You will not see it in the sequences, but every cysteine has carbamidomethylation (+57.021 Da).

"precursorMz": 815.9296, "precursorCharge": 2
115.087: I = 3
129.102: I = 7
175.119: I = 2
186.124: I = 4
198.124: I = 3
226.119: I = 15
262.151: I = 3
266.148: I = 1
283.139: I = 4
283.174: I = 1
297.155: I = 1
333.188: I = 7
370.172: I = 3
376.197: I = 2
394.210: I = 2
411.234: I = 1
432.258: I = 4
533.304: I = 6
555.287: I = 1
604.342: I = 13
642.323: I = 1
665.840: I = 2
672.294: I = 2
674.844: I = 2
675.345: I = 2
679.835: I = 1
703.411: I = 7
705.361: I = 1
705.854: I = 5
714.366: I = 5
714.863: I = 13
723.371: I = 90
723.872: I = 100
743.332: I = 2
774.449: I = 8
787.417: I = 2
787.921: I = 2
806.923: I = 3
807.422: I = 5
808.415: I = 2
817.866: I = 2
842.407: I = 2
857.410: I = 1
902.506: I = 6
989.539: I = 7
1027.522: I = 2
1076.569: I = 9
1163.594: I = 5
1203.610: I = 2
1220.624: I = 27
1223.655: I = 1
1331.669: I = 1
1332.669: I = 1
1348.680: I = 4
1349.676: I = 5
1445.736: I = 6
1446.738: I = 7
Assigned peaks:
mz,ion
175.119,y1 +R
262.151,y2 +S
333.188,y3 +A
432.258,y4 +V
533.304,y5 +T
604.342,y6 +A
703.411,y7 +V
774.449,y8 +A
902.506,y9 +Q
989.539,y10 +S
1076.569,y11 +S
1163.594,y12 +S
1220.624,y13 +G
1348.680,y14 +Q
674.844,y14++
1445.736,y15 +P
723.371,y15++
787.417,y16++ +K
186.124,b2 +GK
283.174,b3 +P
411.234,b4 +Q
555.287,b6 +GS
642.323,b7 +S
857.410,b9 +SQ
1027.522,b11 +AV
665.840,y14-H2O++
714.366,y15-H2O++
714.863,y15-NH3++
266.148,b3-NH3
394.210,b4-NH3
806.923,p-H2O++
807.422,p-NH3++
198.124,int(PQ-CO)
226.119,int(PQ)
283.139,int(PQG)
370.172,int(PQGS)
675.345,y14++ iso1
723.872,y15++ iso1
787.921,y16++ iso1
1349.676,y14 iso1
1446.738,y15 iso1
Leading candidate: GKPQGSSSQAVATVASR 99%
Molecular formula: C66H115N23O25
Calculated monoisotopic mass: 1629.8434 Da
Precursor error: +0.7 ppm
Matched intensity: 92%
Cleavages seen: 16 of 16
Protein's organism: Homo sapiens

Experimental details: In terms of species, the sample is from Homo sapiens. Fragmentation technique: HCD.